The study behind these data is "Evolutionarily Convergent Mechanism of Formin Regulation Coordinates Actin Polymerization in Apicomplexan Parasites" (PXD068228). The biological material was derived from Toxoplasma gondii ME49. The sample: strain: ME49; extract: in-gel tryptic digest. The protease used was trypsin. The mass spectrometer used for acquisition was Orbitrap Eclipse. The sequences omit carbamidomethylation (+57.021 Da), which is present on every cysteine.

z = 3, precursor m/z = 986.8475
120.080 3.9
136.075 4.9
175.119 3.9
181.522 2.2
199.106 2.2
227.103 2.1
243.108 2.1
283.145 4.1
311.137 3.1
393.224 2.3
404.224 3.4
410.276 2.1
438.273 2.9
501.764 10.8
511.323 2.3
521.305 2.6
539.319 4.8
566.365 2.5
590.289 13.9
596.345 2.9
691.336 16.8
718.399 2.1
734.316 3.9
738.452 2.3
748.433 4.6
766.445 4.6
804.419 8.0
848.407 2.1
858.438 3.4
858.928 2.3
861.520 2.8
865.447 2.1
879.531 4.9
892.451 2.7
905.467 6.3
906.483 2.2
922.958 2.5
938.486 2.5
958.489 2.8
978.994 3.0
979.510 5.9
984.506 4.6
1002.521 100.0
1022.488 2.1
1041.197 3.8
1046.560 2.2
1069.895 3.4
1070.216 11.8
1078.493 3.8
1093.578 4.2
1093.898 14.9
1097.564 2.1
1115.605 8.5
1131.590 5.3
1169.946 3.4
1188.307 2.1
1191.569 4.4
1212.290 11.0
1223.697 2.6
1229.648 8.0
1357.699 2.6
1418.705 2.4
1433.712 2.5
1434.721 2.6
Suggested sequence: GLGPLTGGILGSSLSGSM[Oxidation]QNLPTLTGEQTR
P(correct): 99%
Other contenders: none
Modifications: oxidation on M18 | Molecular formula: C124H212N36O45S | Precursor mass error: +2.7 ppm | Intensity explained: 62% | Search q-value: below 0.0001 | From protein: Transmembrane protein (TGME49_311230, A0A125YPQ0) | Residues: 3824-3853 | Observed mass: 2957.521 Da | Order not fixed by the main ion series: G1-L5, G8-I9, G11-L14, S15-M18, G26-E27, Q28-T29
Matched peaks: 175.119: y1 | 199.106: internal PT | 243.108: internal QN | 404.224: y3 | 410.276: a5 | 438.273: b5 | 501.764: y9^2 | 511.323: a6 | 521.305: b6-H2O | 539.319: b6 | 590.289: y5 | 596.345: b7 | 691.336: y6 | 738.452: a9 | 748.433: b9-H2O | 766.445: b9 | 804.419: y7 | 861.520: b10-H2O | 879.531: b10 | 905.467: y8 | 984.506: y9-H2O | 1002.521: y9 | 1115.605: y10 | 1223.697: b14 | 1229.648: y11 | 1357.699: y12